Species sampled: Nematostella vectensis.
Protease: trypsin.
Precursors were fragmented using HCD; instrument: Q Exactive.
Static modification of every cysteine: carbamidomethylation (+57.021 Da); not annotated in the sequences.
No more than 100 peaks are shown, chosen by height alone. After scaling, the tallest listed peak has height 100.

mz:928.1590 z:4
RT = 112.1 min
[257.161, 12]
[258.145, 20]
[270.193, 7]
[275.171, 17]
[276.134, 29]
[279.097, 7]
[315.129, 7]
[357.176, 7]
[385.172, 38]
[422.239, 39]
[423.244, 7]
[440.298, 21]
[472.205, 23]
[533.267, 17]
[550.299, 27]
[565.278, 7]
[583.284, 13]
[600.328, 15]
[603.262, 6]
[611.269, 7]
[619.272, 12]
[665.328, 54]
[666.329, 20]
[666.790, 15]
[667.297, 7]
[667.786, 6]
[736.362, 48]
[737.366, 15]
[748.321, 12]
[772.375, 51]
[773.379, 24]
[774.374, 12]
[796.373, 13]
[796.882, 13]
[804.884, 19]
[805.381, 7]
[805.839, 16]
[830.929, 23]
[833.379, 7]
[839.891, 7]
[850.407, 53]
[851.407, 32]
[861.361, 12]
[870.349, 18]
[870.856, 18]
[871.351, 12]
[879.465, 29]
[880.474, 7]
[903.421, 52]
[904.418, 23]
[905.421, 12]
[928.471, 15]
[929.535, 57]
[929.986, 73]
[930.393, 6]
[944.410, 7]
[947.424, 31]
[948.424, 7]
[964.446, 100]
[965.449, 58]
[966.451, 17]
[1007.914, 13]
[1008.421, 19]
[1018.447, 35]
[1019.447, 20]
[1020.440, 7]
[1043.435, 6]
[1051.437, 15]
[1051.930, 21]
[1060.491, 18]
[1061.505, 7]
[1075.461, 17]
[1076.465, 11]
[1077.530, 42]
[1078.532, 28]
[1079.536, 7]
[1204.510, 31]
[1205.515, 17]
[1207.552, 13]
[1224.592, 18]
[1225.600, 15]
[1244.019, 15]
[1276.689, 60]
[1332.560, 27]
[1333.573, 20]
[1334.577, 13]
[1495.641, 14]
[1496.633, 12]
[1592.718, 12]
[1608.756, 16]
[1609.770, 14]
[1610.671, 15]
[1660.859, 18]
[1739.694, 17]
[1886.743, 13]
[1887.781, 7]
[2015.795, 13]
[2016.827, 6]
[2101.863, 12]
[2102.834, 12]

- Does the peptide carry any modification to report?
  Yes, report deamidation on N9.

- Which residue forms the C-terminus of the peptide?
  Lysine (K)

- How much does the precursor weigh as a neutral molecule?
  It is 3708.607 Da, since (m/z − 1.00728) × 4 gives that value.

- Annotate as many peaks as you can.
    275.171 y2
  422.239 y3
  550.299 y4
  665.328 y5
  736.362 y6
  850.407 y7
  964.446 y8
  1077.530 y9
  1224.592 y10
  1608.756 y14
  804.884 y14^2
  270.193 b2
  440.298 b4
  600.328 b5
  772.375 b7
  903.421 b8
  1018.447 b9
  1075.461 b10
  1204.510 b11
  1332.560 b12
  666.790 b12^2
  1495.641 b13
  748.321 b13^2
  1610.671 b14
  805.839 b14^2
  1739.694 b15
  870.349 b15^2
  1886.743 b16
  1007.914 b17^2
  2101.863 b18
  1051.437 b18^2
  257.161 y2-H2O
  258.145 y2-NH3
  533.267 y4-NH3
  833.379 y7-NH3
  947.424 y8-NH3
  1060.491 y9-NH3
  1207.552 y10-NH3
  796.373 y14-NH3^2
  839.891 y15-NH3^2
  861.361 b15-H2O^2
  276.134 FQ internal
  279.097 YD internal
  315.129 GEQ internal
  385.172 PTGE internal
  423.244 y3 M+1
  666.329 y5 M+1
  667.297 b12^2 M+1
  737.366 y6 M+1
  773.379 b7 M+1
  805.381 y14^2 M+1
  851.407 y7 M+1
  870.856 b15^2 M+1
  871.351 b15^2 M+2
  904.418 b8 M+1
  905.421 b8 M+2
  948.424 y8-NH3 M+1
  965.449 y8 M+1
  966.451 y8 M+2
  1008.421 b17^2 M+1
  1019.447 b9 M+1
  1051.930 b18^2 M+1
  1076.465 b10 M+1
  1078.532 y9 M+1
  1079.536 y9 M+2
  1205.515 b11 M+1
  1225.600 y10 M+1
  1333.573 b12 M+1
  1334.577 b12 M+2
  1496.633 b13 M+1
  1609.770 y14 M+1

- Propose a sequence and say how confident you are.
  LRGLCGDMN[+0.9840]GEQYDEFQSPTGEFLNNADQFQK, very high, 99%